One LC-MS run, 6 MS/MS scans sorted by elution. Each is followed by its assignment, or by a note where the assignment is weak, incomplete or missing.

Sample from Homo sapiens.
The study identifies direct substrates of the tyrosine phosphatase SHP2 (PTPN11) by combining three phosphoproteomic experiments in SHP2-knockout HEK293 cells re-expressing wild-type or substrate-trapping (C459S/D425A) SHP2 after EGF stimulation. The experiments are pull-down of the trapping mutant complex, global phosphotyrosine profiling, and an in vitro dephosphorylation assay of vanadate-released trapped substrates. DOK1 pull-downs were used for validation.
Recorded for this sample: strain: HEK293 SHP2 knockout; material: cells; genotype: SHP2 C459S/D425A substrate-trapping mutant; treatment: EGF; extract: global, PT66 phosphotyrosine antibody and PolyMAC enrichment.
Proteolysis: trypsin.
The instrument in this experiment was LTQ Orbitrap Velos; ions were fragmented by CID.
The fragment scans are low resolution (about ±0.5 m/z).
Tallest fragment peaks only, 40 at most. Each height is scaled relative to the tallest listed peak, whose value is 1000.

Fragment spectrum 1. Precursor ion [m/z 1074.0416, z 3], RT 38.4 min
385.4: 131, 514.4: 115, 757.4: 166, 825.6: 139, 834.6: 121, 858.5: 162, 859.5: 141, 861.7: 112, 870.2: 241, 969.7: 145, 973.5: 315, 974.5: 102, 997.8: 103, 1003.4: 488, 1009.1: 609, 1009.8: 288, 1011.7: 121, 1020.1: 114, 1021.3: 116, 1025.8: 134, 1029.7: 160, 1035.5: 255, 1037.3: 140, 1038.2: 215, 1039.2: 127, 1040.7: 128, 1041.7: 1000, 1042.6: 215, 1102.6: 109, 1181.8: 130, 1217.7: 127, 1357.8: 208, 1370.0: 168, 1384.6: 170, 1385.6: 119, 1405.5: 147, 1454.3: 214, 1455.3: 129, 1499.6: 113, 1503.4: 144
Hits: {"SQS[Phospho]DLDDQHDY[Phospho]DSVAS[Phospho]DEDTDQEPLR": "unlikely, 15%", "S[Phospho]QSDLDDQHDY[Phospho]DSVAS[Phospho]DEDTDQEPLR": "unlikely, 15%", "SQS[Phospho]DLDDQHDYDS[Phospho]VAS[Phospho]DEDTDQEPLR": "unlikely, 10%", "S[Phospho]QSDLDDQHDYDS[Phospho]VAS[Phospho]DEDTDQEPLR": "unlikely, 10%"}
The doubt is over which residue is modified.
Precursor neutral mass: 3219.103 Da
Peak labels (first sequence): 385.4: y3 | 514.4: y4 | 757.4: y6 | 834.6: b14-H3PO4^2+ | 858.5: y7 | 870.2: b15-H3PO4^2+ or y15-H2O^2+ | 973.5: y8 | 974.5: y8 13C | 1009.1: y17-H3PO4^2+ | 1041.7: precursor-H3PO4^3+ | 1102.6: y9 | 1217.7: y10 | 1384.6: y11 | 1385.6: y11 13C | 1454.3: y24-H3PO4^2+ | 1503.4: y24^2+

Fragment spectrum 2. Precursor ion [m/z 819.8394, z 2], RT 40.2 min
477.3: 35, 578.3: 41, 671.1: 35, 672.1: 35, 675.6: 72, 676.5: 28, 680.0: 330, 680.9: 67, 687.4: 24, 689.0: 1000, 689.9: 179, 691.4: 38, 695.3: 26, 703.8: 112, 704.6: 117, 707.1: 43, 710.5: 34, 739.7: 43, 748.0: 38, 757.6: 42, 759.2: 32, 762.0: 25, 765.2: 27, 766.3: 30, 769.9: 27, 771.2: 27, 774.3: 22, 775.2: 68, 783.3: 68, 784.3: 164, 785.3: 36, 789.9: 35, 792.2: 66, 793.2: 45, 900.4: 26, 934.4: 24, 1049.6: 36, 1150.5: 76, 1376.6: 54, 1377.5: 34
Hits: {"FNPETDY[Phospho]LTGTDGK picked at isotope +1": "probable, 95%"}
Mods: phosphorylation on Y7 | Monoisotopic mass: 1636.6658 Da | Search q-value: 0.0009 | Species: Homo sapiens | Precursor neutral mass: 1637.664 Da (M+1 peak)
Peak labels: 477.3: y5 | 578.3: y6 | 680.0: y12-H2O^2+ | 687.4: b6-NH3 | 689.0: y12^2+ | 691.4: y7 | 704.6: b6 | 934.4: y8 | 1150.5: y10 | 1376.6: y12 | 1377.5: y12 13C

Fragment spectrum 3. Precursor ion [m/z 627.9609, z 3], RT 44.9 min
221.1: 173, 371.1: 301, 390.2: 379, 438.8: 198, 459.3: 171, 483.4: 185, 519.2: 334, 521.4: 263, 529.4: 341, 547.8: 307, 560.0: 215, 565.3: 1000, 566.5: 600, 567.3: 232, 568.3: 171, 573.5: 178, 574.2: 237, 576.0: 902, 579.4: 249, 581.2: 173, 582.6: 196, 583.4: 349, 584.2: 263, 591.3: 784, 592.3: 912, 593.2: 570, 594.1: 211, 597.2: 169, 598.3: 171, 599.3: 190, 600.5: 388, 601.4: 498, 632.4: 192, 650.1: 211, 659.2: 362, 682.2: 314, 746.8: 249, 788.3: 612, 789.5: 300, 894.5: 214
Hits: {"HNDVVPTMAQ[Deamidated]GVLEY[Phospho]K": "unlikely, 35%", "HNDVVPTMAQGVLEY[Phospho]K picked at isotope +1": "unlikely, 25%", "HNDVVPTMAQGVIEY[Phospho]K picked at isotope +1": "unlikely, 25%"}
Precursor neutral mass: 1880.861 Da
Peak labels (first sequence): 390.2: y2 | 438.8: b8-H2O^2+ | 459.3: y7^2+ | 483.4: b9^2+ | 519.2: y3 | 547.8: b10^2+ | 565.3: b5 | 632.4: y4 | 659.2: y11^2+ | 682.2: b13^2+ | 746.8: b14^2+ | 788.3: y6 | 789.5: y6 13C | 894.5: b8

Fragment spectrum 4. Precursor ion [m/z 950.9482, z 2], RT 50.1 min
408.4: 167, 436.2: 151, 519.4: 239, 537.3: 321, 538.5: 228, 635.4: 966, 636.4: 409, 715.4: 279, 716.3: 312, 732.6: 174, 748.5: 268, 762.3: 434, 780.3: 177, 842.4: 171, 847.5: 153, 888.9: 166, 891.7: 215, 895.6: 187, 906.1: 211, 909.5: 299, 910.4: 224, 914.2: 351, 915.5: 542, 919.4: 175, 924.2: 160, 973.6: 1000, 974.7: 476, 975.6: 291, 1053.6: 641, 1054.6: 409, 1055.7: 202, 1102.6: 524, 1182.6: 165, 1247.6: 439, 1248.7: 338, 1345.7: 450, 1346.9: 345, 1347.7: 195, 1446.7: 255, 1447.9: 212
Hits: {"EPNLTY[Phospho]EPQLPYVEK picked at isotope +1": "probable, 95%"}
Mods: phosphorylation on Y6 | Monoisotopic mass: 1898.8703 Da | Species: Homo sapiens | Precursor neutral mass: 1899.882 Da (M+1 peak)
Peak labels: 436.2: b4-H2O | 537.3: b5-H2O | 635.4: y5 | 636.4: y5 13C | 748.5: y6 | 780.3: b6-H2O | 973.6: y8 | 974.7: y8 13C | 1102.6: y9 | 1247.6: b10-H2O | 1248.7: b10-H2O 13C | 1345.7: y10 | 1346.9: y10 13C | 1446.7: y11 | 1447.9: y11 13C

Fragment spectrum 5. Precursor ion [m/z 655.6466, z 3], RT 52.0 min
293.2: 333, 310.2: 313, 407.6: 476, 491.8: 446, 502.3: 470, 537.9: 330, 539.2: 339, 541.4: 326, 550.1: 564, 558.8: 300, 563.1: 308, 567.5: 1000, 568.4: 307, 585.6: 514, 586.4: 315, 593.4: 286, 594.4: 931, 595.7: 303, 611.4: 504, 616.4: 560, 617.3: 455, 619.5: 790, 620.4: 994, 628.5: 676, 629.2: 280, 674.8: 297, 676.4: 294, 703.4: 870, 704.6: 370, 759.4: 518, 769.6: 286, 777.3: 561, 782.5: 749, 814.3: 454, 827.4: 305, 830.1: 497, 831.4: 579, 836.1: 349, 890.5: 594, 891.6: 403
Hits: {"FQDGDLTLY[Phospho]QSNTILR picked at isotope +1": "confident, 99%"}
Mods: phosphorylation on Y9 | Monoisotopic mass: 1962.9088 Da | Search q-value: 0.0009 | Species: Homo sapiens | Precursor neutral mass: 1963.918 Da (M+1 peak)
Peak labels: 502.3: y4 | 537.9: y8^2+ | 563.1: b5 | 567.5: b9^2+ | 594.4: y9^2+ | 616.4: y5 | 674.8: b11^2+ | 676.4: b6 | 703.4: y6 | 759.4: y12^2+ or b7-H2O | 777.3: b7 | 782.5: b13^2+ | 831.4: y7 | 890.5: b8 | 891.6: b8 13C

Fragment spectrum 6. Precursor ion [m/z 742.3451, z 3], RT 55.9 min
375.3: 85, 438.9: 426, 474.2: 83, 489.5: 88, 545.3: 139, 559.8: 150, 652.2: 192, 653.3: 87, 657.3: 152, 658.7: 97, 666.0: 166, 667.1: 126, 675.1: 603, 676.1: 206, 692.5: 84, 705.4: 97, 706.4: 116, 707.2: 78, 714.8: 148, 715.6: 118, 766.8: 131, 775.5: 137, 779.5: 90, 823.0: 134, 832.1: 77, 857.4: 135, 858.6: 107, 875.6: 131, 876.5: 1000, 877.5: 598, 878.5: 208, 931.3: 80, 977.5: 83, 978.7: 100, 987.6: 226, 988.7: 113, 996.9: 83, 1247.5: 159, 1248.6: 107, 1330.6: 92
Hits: {"MTLDTLSIY[Phospho]ETPSM[Oxidation]GLLDK picked at isotope +1": "probable, 90%", "MTLDTLS[Phospho]IYETPSM[Oxidation]GLLDK picked at isotope +1": "unlikely, 10%"}
The doubt is over which residue is modified.
Mods: phosphorylation on Y9 and oxidation on M14 | Monoisotopic mass: 2223.0092 Da | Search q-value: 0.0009 | Species: Homo sapiens | Precursor neutral mass: 2224.013 Da (M+1 peak)
Peak labels (first sequence): 375.3: y3 | 438.9: y8^2+ | 489.5: y9^2+ | 545.3: y5 | 559.8: b9^2+ | 657.3: b6-H2O | 666.0: b11-H2O^2+ | 675.1: b11^2+ or y11^2+ | 775.5: y13^2+ | 779.5: y7 | 823.0: y14-H2O^2+ | 832.1: y14^2+ | 857.4: b8-H2O | 876.5: y8 | 877.5: y8 13C | 977.5: y9 | 987.6: y17-H2O^2+ | 996.9: y17^2+ | 1247.5: b10 | 1248.6: b10 13C